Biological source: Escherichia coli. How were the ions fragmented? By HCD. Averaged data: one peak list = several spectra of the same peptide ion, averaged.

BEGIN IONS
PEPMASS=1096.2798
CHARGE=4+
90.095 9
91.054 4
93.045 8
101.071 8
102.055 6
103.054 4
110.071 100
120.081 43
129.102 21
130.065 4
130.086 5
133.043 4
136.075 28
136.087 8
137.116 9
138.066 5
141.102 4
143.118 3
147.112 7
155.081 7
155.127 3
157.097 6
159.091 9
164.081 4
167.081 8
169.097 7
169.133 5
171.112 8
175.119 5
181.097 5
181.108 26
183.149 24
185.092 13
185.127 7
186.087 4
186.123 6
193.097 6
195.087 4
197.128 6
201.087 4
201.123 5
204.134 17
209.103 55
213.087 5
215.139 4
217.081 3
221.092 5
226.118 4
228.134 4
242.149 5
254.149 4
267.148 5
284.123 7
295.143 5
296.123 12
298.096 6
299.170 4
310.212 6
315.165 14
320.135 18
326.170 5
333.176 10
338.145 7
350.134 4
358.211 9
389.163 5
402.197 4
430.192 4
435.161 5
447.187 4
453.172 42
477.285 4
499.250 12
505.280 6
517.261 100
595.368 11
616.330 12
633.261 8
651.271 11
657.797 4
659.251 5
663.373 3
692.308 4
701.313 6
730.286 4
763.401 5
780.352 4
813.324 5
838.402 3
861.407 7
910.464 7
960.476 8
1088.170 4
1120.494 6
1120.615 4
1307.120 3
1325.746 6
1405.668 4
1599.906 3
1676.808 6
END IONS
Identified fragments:
mz,ion
147.112,y1
204.134,y2
333.176,y3
517.261,y5
616.330,y6
763.401,y7
910.464,y8
209.103,b2
338.145,b3
453.172,b4
651.271,b6
861.407,b8
960.476,b9
657.797,b12++
701.313,b13++
1088.170,b31+++
129.102,y1-H2O
130.086,y1-NH3
186.123,y2-H2O
315.165,y3-H2O
402.197,y4-H2O
499.250,y5-H2O
320.135,b3-H2O
435.161,b4-H2O
633.261,b6-H2O
692.308,b13-H2O++
181.108,a2
141.102,PA-CO internal
155.081,PG internal
157.097,GV internal
167.081,PS-H2O internal
169.097,PA internal
169.133,VP-CO internal
185.092,PS internal
193.097,GY-CO internal
195.087,HG internal
197.128,VP internal
201.087,AE internal
213.087,DP internal
215.139,IT internal
217.081,SE internal
221.092,GY internal
226.118,PAG internal
254.149,PGV internal
267.148,FF-CO internal
295.143,FF internal
298.096,C[Carbamidomethyl]H internal
310.212,PLV internal
326.170,DPI internal
358.211,PIF internal
505.280,PIFF internal
102.055,immonium E
110.071,immonium H
120.081,immonium F
133.043,immonium C(cam)
136.075,immonium Y
159.091,immonium W
ID: HAEDPTPLVC[Carbamidomethyl]HGSWPGVITREPAGTGGFGYDPIFFVPSEGK 90%
Calculated mass: 4381.0902 Da